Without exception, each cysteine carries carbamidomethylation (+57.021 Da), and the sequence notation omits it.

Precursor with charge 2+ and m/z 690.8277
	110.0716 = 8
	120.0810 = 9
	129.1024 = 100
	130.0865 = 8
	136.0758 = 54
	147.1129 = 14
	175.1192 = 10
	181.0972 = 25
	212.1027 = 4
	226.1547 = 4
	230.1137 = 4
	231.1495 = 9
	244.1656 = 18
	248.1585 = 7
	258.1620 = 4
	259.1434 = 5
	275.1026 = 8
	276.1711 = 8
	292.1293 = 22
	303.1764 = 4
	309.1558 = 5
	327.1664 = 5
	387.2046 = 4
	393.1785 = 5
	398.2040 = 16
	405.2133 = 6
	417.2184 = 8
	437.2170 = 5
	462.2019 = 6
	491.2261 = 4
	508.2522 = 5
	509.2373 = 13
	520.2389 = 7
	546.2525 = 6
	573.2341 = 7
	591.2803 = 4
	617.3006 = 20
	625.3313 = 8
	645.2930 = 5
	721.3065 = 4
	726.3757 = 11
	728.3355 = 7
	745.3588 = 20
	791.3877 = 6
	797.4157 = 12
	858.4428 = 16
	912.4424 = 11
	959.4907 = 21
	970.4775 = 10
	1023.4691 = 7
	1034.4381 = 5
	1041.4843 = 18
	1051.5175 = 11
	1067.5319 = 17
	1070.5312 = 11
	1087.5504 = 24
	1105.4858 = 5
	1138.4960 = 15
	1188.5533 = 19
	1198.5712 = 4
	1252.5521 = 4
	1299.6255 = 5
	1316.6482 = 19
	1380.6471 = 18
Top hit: KFEDATVQAD(-18.01)M(+15.99)K
Posterior probability: 40%
Competing matches: none of these, 60%
Precursor neutral mass: 1379.641 Da
Fragment matches: 147.1129: y1 +K; 462.2019: y4 +AD(-18.01)M(+15.99); 1105.4858: y10; 1252.5521: y11 +F; 276.1711: b2 +KF; 405.2133: b3 +E; 520.2389: b4 +D; 591.2803: b5 +A; 791.3877: b7 +TV; 129.1024: y1-H2O; 130.0865: y1-NH3; 327.1664: y3-CH4SO; 398.2040: y4-CH4SO; 573.2341: y5-NH3; 625.3313: y6-CH4SO; 726.3757: y7-CH4SO; 797.4157: y8-CH4SO; 912.4424: y9-CH4SO; 1041.4843: y10-CH4SO; 1188.5533: y11-CH4SO; 258.1620: b2-H2O; 259.1434: b2-NH3; 387.2046: b3-H2O; 1380.6471: p; 120.0810: immonium F

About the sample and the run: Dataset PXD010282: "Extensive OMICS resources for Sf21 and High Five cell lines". The study's record names Spodoptera frugiperda and Trichoplusia ni. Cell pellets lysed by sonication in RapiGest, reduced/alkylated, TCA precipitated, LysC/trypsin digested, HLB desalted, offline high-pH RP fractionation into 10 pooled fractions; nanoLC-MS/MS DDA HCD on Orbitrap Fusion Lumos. Digestion protease: trypsin. Processing: isotope clusters collapsed and converted to charge 1; other peaks left as measured.